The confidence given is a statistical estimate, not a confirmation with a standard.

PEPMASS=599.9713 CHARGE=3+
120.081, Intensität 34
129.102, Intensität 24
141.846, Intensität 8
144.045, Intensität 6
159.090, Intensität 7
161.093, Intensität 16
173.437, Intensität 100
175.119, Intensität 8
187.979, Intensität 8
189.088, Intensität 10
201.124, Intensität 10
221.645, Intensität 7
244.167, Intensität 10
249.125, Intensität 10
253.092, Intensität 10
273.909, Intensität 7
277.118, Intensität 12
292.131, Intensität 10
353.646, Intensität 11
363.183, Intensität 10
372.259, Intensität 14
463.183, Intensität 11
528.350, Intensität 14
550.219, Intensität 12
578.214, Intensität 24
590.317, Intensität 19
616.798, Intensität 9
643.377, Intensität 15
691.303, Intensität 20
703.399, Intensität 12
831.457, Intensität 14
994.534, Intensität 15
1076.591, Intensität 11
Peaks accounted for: y3+ at 363.183 | y5+ at 590.317 | y6+ at 703.399 | y7+ at 831.457 | y8+ at 994.534 | b2+ at 253.092 | b5+ at 578.214 | b6+ at 691.303 | y1-H2O+ at 129.102 | a5+ at 550.219
Peptide: DHMGHLLYQLVQSEK, 99%
Molecular formula: C79H124N22O24S | Monoisotopic mass: 1796.8880 Da | Matched intensity: 31% | Bonds covered: 8 of 14 | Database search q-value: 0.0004 | Organism: Mus musculus | Order not fixed by the main ion series: D1-H2, M3-H5, V11-Q12, S13-K15

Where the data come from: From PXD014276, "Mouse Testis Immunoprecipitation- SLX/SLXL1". The specimen is from Mus musculus. Conditions of this sample: material: testis lysate; treatment: SLX/SLXL1 antibody immunoprecipitation. The protease here was trypsin. The spectra were recorded with HCD fragmentation.